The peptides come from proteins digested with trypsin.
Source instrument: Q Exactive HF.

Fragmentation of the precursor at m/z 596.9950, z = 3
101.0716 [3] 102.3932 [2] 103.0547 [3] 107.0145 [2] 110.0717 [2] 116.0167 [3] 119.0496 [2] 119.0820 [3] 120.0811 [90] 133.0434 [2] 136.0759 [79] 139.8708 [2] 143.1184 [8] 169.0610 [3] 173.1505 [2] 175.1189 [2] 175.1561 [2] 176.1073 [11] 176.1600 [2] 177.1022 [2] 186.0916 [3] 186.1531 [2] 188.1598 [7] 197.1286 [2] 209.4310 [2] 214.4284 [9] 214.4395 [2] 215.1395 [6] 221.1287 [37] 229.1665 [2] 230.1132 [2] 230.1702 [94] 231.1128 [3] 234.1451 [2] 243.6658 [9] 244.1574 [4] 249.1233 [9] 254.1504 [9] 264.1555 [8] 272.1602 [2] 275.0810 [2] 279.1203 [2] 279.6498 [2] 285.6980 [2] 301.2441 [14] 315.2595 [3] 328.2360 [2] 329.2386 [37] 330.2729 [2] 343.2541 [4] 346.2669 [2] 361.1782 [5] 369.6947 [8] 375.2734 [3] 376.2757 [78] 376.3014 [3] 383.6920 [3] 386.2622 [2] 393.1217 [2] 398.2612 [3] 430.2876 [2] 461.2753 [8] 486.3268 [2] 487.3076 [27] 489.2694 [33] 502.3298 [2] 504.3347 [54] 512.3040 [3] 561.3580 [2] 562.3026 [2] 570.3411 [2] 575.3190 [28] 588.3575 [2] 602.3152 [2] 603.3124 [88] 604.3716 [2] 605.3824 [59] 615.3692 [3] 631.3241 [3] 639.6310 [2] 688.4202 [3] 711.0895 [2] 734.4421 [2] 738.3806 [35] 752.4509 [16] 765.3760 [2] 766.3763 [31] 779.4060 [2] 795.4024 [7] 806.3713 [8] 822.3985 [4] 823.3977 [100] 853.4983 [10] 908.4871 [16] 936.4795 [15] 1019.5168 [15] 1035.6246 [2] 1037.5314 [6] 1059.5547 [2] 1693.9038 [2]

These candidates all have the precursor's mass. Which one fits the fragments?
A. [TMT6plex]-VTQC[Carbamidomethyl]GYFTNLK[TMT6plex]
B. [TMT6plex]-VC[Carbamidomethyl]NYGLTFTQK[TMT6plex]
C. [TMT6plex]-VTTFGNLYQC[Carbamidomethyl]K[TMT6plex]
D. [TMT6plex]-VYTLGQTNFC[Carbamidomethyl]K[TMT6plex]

B.

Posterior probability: 99%
Ions assigned: Q immonium 101.07, F immonium 120.08, C(cam) immonium 133.04, Y immonium 136.08, int LT-H2O 197.13, int LT 215.14, int TF-CO 221.13, int TQ 230.11, whole tag 230.17, int TF-H2O 231.11, y2-NH3++ 244.16, int TF 249.12, int GLT-H2O 254.15, int GLT 272.16, int C[Carbamidomethyl]N 275.08, a1+ 301.24, b1+ 329.24, y1+ 376.28, a2+ 461.28, y2-H2O+ 486.33, y2-NH3+ 487.31, b2+ 489.27, y2+ 504.33, y7++ 512.30, a3+ 575.32, y3-NH3+ 588.36, b3+ 603.31, y3+ 605.38, y4-H2O+ 734.44, a4+ 738.38, y4+ 752.45, b4+ 766.38, a5+ 795.40, b5-NH3+ 806.37, b5+ 823.40, y5+ 853.50, a6+ 908.49, b6+ 936.48, b7-H2O+ 1019.52, b7+ 1037.53